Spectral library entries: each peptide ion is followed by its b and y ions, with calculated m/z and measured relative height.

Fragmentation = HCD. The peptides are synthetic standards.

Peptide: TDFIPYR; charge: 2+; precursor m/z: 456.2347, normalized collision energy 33
175.119 → 41 y1
217.082 → 42 b2
338.182 → 5 y2
364.150 → 12 b3
435.235 → 100 y3
477.234 → 1 b4
548.319 → 29 y4
695.388 → 56 y5
810.414 → 14 y6

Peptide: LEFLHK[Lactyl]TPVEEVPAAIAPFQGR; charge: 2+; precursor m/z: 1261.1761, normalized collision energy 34
175.119 → 37 y1
243.134 → 74 b2
390.202 → 70 b3
604.320 → 79 y5
640.345 → 85 b5
675.357 → 50 y6
788.441 → 14 y7
840.461 → 81 b6
841.449 → 98 y16(2+)
859.478 → 15 y8
941.507 → 65 y17(2+)
941.509 → 65 b7
1027.568 → 100 y10
1126.637 → 20 y11
1255.679 → 18 y12
1580.843 → 84 y15
1681.891 → 29 y16

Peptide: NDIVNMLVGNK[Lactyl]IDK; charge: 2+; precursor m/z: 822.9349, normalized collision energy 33
147.113 → 7 y1
230.077 → 80 b2
262.140 → 13 y2
343.161 → 100 b3
375.224 → 8 y3
442.230 → 11 b4
556.273 → 5 b5
575.340 → 12 y4
687.313 → 11 b6
689.383 → 10 y5
746.404 → 69 y6
800.397 → 2 b7
845.473 → 51 y7
958.557 → 36 y8
1089.597 → 21 y9
1203.640 → 37 y10
1302.709 → 23 y11
1415.793 → 2 y12

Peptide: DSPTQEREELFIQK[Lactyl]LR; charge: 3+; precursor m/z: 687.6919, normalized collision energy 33
175.119 → 39 y1
203.066 → 14 b2
288.203 → 19 y2
300.119 → 4 b3
308.692 → 2 y4(2+)
365.235 → 8 y5(2+)
438.769 → 3 y6(2+)
488.319 → 35 y3
536.731 → 3 b9(2+)
593.273 → 7 b10(2+)
616.378 → 100 y4
702.404 → 16 y10(2+)
729.462 → 68 y5
766.925 → 18 y11(2+)
830.954 → 40 y12(2+)
876.530 → 54 y6
881.478 → 71 y13(2+)
930.005 → 94 y14(2+)
989.614 → 14 y7
1072.454 → 23 b9
1118.657 → 4 y8
1185.538 → 19 b10
1332.607 → 11 b11

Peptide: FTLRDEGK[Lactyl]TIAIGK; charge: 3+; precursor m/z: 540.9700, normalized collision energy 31
147.113 → 33 y1
204.134 → 85 y2
249.123 → 24 b2
251.173 → 1 y5(2+)
259.658 → 1 b4(2+)
301.697 → 4 y6(2+)
317.171 → 4 b5(2+)
317.218 → 38 y3
381.693 → 2 b6(2+)
388.255 → 63 y4
401.755 → 5 y7(2+)
501.340 → 33 y5
510.261 → 6 b8(2+)
518.309 → 5 b4
560.785 → 10 b9(2+)
602.387 → 67 y6
630.351 → 9 y11(2+)
633.336 → 13 b5
686.893 → 100 y12(2+)
737.417 → 73 y13(2+)
762.378 → 12 b6
802.503 → 9 y7
819.400 → 16 b7
859.525 → 2 y8
988.567 → 1 y9
1019.516 → 15 b8
1120.563 → 6 b9
1304.684 → 4 b11

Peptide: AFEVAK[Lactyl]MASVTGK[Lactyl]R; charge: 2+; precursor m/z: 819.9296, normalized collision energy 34
175.119 → 100 y1
219.113 → 30 b2
348.155 → 17 b3
432.257 → 10 y3
533.304 → 11 y4
719.405 → 29 y6
790.442 → 37 y7
921.482 → 36 y8
1121.598 → 24 y9
1192.635 → 28 y10
1291.704 → 7 y11

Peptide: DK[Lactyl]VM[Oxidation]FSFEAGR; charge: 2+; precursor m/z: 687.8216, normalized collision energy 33
175.119 → 31 y1
232.140 → 1 y2
303.178 → 2 y3
316.150 → 7 b2
415.219 → 3 b3
432.220 → 1 y4
472.215 → 1 b7(2+)
480.716 → 1 y8(2+)
666.321 → 3 y6
796.355 → 100 b6
813.389 → 4 y7
960.424 → 1 y8

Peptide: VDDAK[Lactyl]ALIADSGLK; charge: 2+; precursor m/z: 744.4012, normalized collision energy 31
147.113 → 18 y1
215.103 → 18 b2
260.197 → 8 y2
317.218 → 8 y3
330.130 → 53 b3
401.167 → 19 b4
404.250 → 41 y4
519.277 → 17 y5
544.322 → 2 y10(2+)
579.840 → 1 y11(2+)
586.296 → 1 b11(2+)
590.314 → 52 y6
601.283 → 11 b5
672.320 → 9 b6
703.398 → 52 y7
785.404 → 6 b7
816.483 → 55 y8
887.520 → 100 y9
898.488 → 2 b8
1084.552 → 2 b10
1087.636 → 27 y10
1158.673 → 7 y11
1273.700 → 5 y12
1341.690 → 1 b13
1388.727 → 5 y13

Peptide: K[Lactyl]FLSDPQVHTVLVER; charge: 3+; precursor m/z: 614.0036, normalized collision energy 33
175.119 → 18 y1
304.162 → 4 y2
348.192 → 27 b2
403.230 → 5 y3
427.248 → 9 y7(2+)
461.276 → 15 b3
476.782 → 5 y8(2+)
494.261 → 2 b8(2+)
516.314 → 11 y4
540.812 → 4 y9(2+)
548.308 → 3 b4
562.790 → 2 b9(2+)
589.338 → 100 y10(2+)
615.382 → 13 y5
646.852 → 7 y11(2+)
663.335 → 6 b5
690.367 → 14 y12(2+)
716.430 → 36 y6
746.910 → 27 y13(2+)
820.444 → 7 y14(2+)
853.489 → 65 y7
888.446 → 2 b7
952.557 → 27 y8
1080.616 → 7 y9
1124.573 → 1 b9
1177.669 → 17 y10
1292.696 → 2 y11
1379.728 → 4 y12

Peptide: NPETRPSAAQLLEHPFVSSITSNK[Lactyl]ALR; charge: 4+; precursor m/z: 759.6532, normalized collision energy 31
175.119 → 14 y1
212.103 → 1 b2
254.149 → 1 y6(3+)
280.182 → 1 y4(2+)
288.203 → 3 y2
337.203 → 1 y5(2+)
341.146 → 1 b3
359.240 → 9 y3
380.719 → 1 y6(2+)
431.243 → 3 y7(2+)
487.785 → 1 y8(2+)
526.760 → 5 b10(2+)
559.356 → 3 y4
583.302 → 1 b11(2+)
624.339 → 1 y16(3+)
629.995 → 2 b17(3+)
639.844 → 1 b12(2+)
673.399 → 9 y5
704.365 → 3 b13(2+)
759.394 → 100 b21(3+)
760.431 → 69 y6
772.894 → 2 b14(2+)
813.439 → 1 y22(3+)
814.941 → 2 y14(2+)
821.421 → 1 b15(2+)
853.416 → 1 b8
861.479 → 21 y7
899.156 → 1 y24(3+)
924.453 → 1 b9
942.170 → 1 y25(3+)
944.489 → 4 b17(2+)
974.563 → 57 y8
988.005 → 3 b18(2+)
992.547 → 2 y17(2+)
1031.521 → 6 b19(2+)
1052.512 → 1 b10
1061.595 → 1 y9
1148.627 → 1 y10
1165.596 → 1 b11
1247.695 → 1 y11
1278.680 → 1 b12
1394.764 → 1 y12
1407.723 → 1 b13
1491.817 → 1 y13
1544.782 → 1 b14